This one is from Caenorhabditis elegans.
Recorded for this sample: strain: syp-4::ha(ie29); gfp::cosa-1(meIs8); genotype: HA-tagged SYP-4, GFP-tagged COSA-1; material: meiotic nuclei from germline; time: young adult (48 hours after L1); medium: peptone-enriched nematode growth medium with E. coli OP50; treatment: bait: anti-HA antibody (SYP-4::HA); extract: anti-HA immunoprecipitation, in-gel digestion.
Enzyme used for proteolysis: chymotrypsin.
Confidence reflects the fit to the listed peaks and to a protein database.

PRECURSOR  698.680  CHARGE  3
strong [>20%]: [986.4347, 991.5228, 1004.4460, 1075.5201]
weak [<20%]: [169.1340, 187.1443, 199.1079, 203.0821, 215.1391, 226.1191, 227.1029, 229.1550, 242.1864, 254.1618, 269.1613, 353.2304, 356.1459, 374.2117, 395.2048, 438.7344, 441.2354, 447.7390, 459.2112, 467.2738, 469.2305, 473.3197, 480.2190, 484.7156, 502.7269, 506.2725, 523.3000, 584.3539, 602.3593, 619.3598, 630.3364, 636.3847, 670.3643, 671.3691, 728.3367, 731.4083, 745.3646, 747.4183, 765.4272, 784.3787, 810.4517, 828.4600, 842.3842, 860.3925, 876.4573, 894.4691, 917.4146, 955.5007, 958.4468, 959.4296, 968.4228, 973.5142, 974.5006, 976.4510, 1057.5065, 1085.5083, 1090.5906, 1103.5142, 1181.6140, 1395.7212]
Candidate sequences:
1) RPVNYDDGSVPEEIKGRY (confidence 0.99)
Modifications: none | Elemental formula: C91H140N26O31 | Monoisotopic mass: 2093.0178 Da | Bonds covered: 14 of 17 | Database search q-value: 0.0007 | Protein: Probable sodium/potassium-transporting ATPase subunit beta-3 (nkb-3, Q9XUY5) | Protein positions: 199-216 | Observed mass: 2093.018 Da | Residues the ladder does not order: R1-P2, G16-Y18
Peaks accounted for:
- 199.11: int PE-CO
- 227.10: int PE
- 242.19: int IK
- 254.16: b2+
- 353.23: b3+
- 356.15: int PEE
- 374.21: y6-H2O++
- 395.20: y3+
- 438.73: y7-H2O++
- 447.74: y7++
- 459.21: b8++
- 467.27: b4+
- 469.23: int PEEI
- 502.73: b9++
- 506.27: y4-NH3+
- 523.30: y4+
- 619.36: y5-NH3+
- 630.34: b5+
- 636.38: y5+
- 728.34: b6-NH3+
- 745.36: b6+
- 747.42: y6-H2O+
- 765.43: y6+
- 842.38: b7-H2O+
- 860.39: b7+
- 876.46: y7-H2O+
- 894.47: y7+
- 917.41: b8+
- 973.51: y8-H2O+
- 974.50: y8-NH3+
- 976.45: a9+
- 986.43: b9-H2O+
- 991.52: y8+
- 1004.45: b9+
- 1075.52: a10+
- 1085.51: b10-H2O+
- 1090.59: y9+
- 1103.51: b10+